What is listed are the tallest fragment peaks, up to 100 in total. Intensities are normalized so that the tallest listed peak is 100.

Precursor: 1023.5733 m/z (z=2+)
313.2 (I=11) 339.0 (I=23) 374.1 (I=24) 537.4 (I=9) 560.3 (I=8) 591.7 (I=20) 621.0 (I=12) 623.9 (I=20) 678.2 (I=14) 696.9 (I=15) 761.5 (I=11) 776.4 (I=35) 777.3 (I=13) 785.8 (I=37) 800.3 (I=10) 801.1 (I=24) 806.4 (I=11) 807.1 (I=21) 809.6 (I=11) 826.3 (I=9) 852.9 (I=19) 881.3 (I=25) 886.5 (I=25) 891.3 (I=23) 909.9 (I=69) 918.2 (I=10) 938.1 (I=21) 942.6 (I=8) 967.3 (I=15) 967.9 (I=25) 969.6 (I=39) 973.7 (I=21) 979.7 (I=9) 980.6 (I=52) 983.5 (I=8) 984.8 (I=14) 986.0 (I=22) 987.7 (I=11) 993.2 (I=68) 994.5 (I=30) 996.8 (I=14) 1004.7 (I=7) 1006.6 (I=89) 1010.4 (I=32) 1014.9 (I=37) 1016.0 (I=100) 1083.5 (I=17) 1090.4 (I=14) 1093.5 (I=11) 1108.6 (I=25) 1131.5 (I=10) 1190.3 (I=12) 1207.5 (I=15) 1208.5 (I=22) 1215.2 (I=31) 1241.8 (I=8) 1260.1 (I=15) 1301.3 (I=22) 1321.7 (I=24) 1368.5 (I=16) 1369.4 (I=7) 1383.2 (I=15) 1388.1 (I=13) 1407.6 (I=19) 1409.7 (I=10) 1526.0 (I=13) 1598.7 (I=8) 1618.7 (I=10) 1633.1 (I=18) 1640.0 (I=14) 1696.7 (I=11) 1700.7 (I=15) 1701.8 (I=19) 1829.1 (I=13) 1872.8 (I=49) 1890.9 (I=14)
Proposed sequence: VRGGLGVSIVSTNKGVMTDR
Posterior probability: 90%
Monoisotopic mass: 2045.1052 Da
Intensity explained: 10%
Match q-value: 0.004
Order not fixed by the main ion series: V1-G3, G4-V7, S8-I9, S11-N13, G15-R20
Ions assigned:
678.2  y6
806.4  y7
1108.6  y10
1207.5  y11
1407.6  y13
313.2  b3
374.1  y3-NH3
1004.7  y9-NH3
1014.9  p-H2O^2

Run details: Cells washed in phosphate buffer, sonicated, proteins precipitated with 2D Clean-Up kit, resuspended in urea buffer; label-free LC-MS/MS on Orbitrap Fusion. Recorded for this sample: organism: Azotobacter chroococcum; strain: NCIMB 8003; material: cells. Proteins were proteolysed with trypsin. Run on Orbitrap Fusion, fragmented with CID. Fragment m/z values are accurate only to about 0.5.